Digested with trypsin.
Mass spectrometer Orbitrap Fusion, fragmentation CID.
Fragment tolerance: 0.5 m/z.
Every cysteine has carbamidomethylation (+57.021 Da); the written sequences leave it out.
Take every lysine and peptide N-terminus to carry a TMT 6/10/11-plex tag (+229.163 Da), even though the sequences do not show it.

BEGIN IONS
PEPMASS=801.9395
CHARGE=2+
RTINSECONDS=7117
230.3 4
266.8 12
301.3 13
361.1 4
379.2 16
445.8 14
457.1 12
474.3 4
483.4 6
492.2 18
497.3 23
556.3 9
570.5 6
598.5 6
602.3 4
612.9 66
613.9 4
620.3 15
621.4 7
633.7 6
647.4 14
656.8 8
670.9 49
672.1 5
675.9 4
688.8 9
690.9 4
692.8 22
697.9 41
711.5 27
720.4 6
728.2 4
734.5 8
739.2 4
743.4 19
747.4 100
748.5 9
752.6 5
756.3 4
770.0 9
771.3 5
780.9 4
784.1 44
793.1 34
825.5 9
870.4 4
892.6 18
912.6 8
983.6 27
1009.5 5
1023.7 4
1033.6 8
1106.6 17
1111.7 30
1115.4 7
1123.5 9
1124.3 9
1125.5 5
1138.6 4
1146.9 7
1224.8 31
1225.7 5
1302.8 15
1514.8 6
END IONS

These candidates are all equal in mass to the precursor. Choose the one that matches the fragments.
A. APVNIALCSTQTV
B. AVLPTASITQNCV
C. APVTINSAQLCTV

Choice C (APVTINSAQLCTV).

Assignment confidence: 99%
What each peak is: 379.2 y3, 492.2 y4, 620.3 y5, 892.6 y8, 1106.6 y10, 1302.8 y12, 301.3 b1, 497.3 b3, 598.5 b4, 711.5 b5, 825.5 b6, 912.6 b7, 983.6 b8, 1111.7 b9, 1224.8 b10, 474.3 y4-H2O, 602.3 y5-H2O, 570.5 a4, 793.1 prec-H2O++, 621.4 y5 M+1, 1225.7 b10 M+1